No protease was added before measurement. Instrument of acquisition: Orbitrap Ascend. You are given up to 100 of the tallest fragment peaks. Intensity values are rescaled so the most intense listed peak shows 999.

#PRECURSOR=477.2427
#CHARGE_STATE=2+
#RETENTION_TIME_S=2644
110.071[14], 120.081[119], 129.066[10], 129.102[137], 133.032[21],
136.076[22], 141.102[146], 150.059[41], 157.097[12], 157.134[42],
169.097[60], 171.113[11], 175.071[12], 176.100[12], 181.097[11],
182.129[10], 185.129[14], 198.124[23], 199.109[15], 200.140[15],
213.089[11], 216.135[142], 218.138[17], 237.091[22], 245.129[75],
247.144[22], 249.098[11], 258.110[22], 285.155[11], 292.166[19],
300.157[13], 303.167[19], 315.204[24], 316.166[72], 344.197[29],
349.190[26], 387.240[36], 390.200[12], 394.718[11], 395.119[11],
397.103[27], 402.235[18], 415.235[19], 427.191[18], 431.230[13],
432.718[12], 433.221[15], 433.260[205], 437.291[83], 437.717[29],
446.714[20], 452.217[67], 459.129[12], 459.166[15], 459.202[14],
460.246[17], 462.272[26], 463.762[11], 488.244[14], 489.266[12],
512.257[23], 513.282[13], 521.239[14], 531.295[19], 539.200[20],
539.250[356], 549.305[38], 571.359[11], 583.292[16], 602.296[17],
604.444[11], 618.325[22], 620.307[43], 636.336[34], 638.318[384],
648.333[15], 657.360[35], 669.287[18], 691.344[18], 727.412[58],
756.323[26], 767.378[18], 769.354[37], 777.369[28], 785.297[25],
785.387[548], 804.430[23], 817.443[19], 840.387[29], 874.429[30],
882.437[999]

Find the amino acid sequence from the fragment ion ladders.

Precursor m/z 477.2427 at 2+ works out to 952.471 Da neutral mass.

y series, reading in from the C-terminus, initial value water plus a proton (19.018):
y1 150.059: +131.041 = M
y2 237.091: +87.032 = S
y4 452.217: +215.126 = a mass that would fit K + S
y5 539.250: +87.033 = S
y6 638.318: +99.068 = V
y7 785.387: +147.069 = F
y8 882.437: +97.050 = P
Taking the last y ion from MH+ leaves 71.04 = A

b series | from N-terminus | start H+ (1.007):
b2 169.097: +168.090 = a mass that would fit A + P
b3 316.166: +147.069 = F
b4 415.235: +99.069 = V
b 804.430: +389.195 = a gap, left open
How far from the last b ion to MH+ minus water? 131.04 = M

So far the sequence reads APFVS[215.126]SM, with masses in place of the unread parts.

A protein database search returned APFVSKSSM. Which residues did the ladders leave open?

KS accounts for the 215.126 gap (calc. 215.127).
The peptide's calculated mass is 952.469 Da.

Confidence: 0.99
Fragment assignments: y1 = 150.059, y2 = 237.091, y4 = 452.217, y5 = 539.250, y6 = 638.318, y7 = 785.387, y8 = 882.437, b2 = 169.097, b3 = 316.166, b4 = 415.235, b8 = 804.430, y5-H2O = 521.239, y6-H2O = 620.307, y7-H2O = 767.378, y8-H2O^2 = 432.718, a2 = 141.102, a4 = 387.240, int(SS) = 175.071, int(SK-H2O) = 198.124, int(SK) = 216.135, int(PF) = 245.129, int(FV) = 247.144, int(SKS-H2O) = 285.155, int(SKS) = 303.167, int(VSK) = 315.204, int(PFV) = 344.197, int(SKSS) = 390.200, int(VSKS) = 402.235, int(PFVS) = 431.230, int(FVSK) = 462.272, immonium F = 120.081